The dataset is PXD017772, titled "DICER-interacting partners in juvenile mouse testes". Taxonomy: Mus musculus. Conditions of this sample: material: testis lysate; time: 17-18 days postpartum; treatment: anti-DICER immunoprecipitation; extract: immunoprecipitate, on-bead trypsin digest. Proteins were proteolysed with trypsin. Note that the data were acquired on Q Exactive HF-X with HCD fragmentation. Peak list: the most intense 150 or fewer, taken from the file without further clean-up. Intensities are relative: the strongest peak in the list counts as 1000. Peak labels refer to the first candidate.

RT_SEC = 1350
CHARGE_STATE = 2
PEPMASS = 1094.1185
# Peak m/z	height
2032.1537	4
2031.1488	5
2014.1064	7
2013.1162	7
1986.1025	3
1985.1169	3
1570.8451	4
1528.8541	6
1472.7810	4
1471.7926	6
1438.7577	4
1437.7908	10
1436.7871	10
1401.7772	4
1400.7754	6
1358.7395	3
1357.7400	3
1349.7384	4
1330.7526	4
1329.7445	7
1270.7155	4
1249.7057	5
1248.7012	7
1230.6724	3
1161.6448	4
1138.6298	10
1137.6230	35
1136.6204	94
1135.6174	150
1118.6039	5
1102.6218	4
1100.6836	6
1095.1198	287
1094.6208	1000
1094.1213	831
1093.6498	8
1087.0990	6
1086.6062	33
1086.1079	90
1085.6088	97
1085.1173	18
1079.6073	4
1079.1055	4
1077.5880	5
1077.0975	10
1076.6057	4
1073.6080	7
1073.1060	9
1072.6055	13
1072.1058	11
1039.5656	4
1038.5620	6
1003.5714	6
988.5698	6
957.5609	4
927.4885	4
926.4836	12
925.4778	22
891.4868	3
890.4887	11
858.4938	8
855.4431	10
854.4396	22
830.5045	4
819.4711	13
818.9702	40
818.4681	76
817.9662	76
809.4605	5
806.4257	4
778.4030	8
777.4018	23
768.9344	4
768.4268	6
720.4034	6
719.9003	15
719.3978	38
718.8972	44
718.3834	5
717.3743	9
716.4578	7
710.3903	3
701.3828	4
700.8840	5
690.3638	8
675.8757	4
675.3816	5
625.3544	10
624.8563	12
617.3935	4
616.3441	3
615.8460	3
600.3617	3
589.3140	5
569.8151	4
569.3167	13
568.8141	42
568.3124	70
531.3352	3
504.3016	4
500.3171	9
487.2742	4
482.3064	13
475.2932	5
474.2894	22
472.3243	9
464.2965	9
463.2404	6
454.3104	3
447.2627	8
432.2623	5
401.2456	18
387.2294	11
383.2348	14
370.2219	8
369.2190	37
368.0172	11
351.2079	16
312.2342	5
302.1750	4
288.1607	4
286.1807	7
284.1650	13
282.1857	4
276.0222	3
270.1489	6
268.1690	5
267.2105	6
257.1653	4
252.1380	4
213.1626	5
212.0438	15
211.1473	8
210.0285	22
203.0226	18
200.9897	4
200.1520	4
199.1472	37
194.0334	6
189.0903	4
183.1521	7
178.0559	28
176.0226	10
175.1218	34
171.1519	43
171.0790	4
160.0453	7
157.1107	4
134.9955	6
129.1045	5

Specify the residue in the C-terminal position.
Arginine, written R.

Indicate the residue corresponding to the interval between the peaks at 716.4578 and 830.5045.
The spacing of 114.0467 matches asparagine (N), whose residue mass is 114.0429.

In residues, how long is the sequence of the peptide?
Its length is 20 residues.

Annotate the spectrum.
  1094.6208 precursor^2+i
  1094.1213 precursor^2
  1095.1198 precursor^2+2i
  1085.6088 y10
  175.1218 y1
  1086.6062 y10+i
  777.4018 y15-17^2
  1085.1173 precursor-18^2
  858.4938 y8
  2013.1162 b19
  2014.1064 b19+i
  716.4578 b6
  1329.7445 b12
  988.5698 b9
  1471.7926 y14
  1400.7754 b13
  1528.8541 b14
  432.2623 y4
  2031.1488 y19
  700.8840 b13^2
  1401.7772 b13+i
  1270.7155 y12
  2032.1537 y19+i
  257.1653 y2-17
  157.1107 y1-18
  701.3828 b13^2+i
  1570.8451 y15
  617.3935 b5
  1102.6218 b10
  1330.7526 b12+i
  504.3016 b4
  957.5609 y9
  830.5045 b7
  487.2742 b4-17
  615.8460 b11^2
  616.3441 b11^2+i
  1230.6724 b11
  1357.7400 y13
  600.3617 b5-17
  1358.7395 y13+i
  1985.1169 a19
  531.3352 y5

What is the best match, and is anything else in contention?
RTVFLVNSANQVAQQVSAVR (0.90)

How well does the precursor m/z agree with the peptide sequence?
Theoretical m/z = 1094.1033, thus error = +13.9 ppm.